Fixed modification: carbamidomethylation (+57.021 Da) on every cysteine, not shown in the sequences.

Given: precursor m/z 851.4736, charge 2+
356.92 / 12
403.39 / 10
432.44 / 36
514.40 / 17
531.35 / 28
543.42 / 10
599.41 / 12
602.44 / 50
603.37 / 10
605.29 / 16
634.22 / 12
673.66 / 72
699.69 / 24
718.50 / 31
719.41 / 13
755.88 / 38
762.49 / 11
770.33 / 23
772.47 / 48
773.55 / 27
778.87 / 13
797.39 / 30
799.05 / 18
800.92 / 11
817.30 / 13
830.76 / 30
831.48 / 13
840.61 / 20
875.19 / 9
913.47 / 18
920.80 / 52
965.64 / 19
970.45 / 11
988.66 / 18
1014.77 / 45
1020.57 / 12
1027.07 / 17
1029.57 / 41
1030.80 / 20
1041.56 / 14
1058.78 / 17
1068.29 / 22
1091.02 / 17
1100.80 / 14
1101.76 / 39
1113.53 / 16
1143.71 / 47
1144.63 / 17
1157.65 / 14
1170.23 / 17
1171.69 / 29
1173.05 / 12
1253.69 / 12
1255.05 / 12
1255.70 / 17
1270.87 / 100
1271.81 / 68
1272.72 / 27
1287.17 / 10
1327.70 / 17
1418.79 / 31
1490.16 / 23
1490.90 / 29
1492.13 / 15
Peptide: IVAFQEEIVAAVGVEK - 99%
Intensity explained: 50% | From protein: Polyribonucleotide nucleotidyltransferase (pnp, A0AAC9QWQ6) | Species: Eubacterium limosum | Neutral mass: 1700.933 Da | Order not shown by the fragments: I1-A3, V14-K16
Peak annotations: 403.39 a4 | 432.44 y4 | 514.40 y5-NH3 | 531.35 y5 | 602.44 y6 | 603.37 y6 isotope | 673.66 y7 | 772.47 y8 | 773.55 y8 isotope | 817.30 b7 | 913.47 b8-NH3 | 1014.77 y10 | 1029.57 b9 | 1100.80 b10 | 1143.71 y11 | 1144.63 y11 isotope | 1171.69 b11 | 1253.69 b12-NH3 or y12-H2O | 1270.87 b12 | 1271.81 y12 | 1272.72 y12 isotope | 1327.70 b13 | 1418.79 y13

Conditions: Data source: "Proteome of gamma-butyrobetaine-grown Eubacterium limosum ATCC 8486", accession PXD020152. The sample was taken from Eubacterium limosum. The sample: strain: ATCC 8486; genome: CP019962.1; material: cells; treatment: gamma-butyrobetaine as growth substrate; dose: 50 mM; medium: defined anaerobic low salt medium. Cleaved with trypsin. Tandem mass spectra were obtained on Orbitrap Fusion. The fragment scans are low resolution (about ±0.5 m/z).